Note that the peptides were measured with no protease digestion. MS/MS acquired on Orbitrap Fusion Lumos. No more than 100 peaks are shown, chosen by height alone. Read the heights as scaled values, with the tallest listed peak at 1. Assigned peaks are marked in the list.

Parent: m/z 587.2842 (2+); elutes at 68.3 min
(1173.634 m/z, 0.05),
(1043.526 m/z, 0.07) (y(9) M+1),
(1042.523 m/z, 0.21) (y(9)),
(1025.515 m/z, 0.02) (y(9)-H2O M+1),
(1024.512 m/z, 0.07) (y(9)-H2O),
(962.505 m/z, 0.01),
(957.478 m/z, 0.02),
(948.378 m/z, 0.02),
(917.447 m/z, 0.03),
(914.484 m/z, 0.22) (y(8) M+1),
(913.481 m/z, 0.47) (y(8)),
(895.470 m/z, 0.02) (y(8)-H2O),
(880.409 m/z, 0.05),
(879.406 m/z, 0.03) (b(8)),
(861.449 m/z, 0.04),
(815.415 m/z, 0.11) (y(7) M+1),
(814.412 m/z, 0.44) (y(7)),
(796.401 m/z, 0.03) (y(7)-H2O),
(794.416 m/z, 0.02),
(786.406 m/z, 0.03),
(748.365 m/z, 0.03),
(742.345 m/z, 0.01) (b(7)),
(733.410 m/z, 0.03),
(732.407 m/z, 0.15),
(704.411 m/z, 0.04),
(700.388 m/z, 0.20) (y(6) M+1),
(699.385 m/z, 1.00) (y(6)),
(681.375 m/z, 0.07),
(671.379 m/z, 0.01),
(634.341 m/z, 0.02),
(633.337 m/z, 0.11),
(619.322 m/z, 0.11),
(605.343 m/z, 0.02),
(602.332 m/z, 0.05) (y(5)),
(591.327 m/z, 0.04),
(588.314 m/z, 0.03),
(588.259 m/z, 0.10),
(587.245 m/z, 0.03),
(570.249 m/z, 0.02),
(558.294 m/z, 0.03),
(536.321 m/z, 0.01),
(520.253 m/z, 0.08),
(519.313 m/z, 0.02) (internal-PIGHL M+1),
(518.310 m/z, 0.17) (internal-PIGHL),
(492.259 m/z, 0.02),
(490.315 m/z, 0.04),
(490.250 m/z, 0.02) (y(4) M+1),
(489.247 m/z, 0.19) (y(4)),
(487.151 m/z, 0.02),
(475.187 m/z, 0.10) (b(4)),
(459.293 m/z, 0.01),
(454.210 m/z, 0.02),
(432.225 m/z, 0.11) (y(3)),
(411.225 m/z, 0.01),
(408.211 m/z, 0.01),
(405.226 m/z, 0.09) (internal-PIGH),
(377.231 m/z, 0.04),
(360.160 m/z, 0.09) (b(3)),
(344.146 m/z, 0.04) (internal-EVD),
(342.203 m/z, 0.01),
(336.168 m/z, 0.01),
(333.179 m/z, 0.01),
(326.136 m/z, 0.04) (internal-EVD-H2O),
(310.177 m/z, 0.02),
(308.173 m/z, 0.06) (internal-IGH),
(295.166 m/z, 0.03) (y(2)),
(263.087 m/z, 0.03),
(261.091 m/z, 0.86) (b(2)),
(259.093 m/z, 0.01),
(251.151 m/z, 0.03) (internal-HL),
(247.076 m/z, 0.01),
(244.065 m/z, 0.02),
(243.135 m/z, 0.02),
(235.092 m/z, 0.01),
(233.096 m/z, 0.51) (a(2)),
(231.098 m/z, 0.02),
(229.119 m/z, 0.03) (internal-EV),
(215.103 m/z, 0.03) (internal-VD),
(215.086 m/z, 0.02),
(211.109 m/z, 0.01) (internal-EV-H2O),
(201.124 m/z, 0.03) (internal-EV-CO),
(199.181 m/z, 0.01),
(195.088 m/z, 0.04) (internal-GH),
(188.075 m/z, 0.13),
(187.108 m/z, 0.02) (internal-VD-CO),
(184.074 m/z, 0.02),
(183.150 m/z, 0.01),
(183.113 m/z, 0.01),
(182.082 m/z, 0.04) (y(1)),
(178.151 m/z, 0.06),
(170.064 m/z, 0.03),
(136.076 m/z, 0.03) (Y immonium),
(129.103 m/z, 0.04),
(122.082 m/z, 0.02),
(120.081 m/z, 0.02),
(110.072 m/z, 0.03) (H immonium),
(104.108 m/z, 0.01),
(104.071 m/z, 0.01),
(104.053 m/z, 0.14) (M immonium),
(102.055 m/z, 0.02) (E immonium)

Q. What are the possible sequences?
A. {"MEVDPIGHLY": "almost certain"}
Likely interfering peptide: EEMDLFTKY [z=2] - b(2) 259.09, y(2) 310.18, y(3) 411.23, y(4) 558.29, y(5) 671.38, y(6) 786.41, y(7) 917.45